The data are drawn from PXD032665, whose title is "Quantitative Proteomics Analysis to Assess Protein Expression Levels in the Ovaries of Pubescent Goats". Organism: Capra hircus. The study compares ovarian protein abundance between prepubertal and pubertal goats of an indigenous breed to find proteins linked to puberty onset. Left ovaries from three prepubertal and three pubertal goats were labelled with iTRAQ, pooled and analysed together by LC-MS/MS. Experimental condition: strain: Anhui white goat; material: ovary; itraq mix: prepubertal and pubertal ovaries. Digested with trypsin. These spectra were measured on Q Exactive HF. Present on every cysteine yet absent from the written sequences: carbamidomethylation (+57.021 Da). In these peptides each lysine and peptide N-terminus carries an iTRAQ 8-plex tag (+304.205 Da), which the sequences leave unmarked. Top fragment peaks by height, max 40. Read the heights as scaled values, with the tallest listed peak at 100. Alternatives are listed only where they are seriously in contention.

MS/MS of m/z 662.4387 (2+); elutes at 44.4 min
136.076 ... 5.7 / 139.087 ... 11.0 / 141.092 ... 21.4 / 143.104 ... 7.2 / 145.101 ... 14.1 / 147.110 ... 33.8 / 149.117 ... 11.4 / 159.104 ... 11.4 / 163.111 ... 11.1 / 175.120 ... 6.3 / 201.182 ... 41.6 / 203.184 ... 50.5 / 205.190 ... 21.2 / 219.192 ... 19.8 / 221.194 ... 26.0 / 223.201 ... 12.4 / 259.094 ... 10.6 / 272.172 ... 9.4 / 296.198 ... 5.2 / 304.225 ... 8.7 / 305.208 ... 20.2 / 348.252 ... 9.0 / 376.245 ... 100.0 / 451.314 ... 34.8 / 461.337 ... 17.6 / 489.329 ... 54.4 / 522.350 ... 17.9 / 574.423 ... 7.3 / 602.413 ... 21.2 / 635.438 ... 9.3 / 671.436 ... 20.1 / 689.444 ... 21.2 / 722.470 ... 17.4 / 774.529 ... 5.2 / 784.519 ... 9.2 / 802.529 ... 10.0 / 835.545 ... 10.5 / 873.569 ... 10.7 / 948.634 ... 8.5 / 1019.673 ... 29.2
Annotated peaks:
mz,ion
451.31,y1
522.35,y2
635.44,y3
722.47,y4
835.55,y5
948.63,y6
376.25,b1
489.33,b2
602.41,b3
689.44,b4
802.53,b5
873.57,b6
671.44,b4-H2O
784.52,b5-H2O
348.25,a1
461.34,a2
574.42,a3
774.53,a5
305.21,tag ion
Match: ALLSLAK - 0.99
Mods: only the fixed ones; Elemental formula: C47[13C]14H110N14[15N]2O15; Error: -8.9 ppm; Intensity explained: 52%; Bond coverage: 6 of 6; Observed mass: 1322.863 Da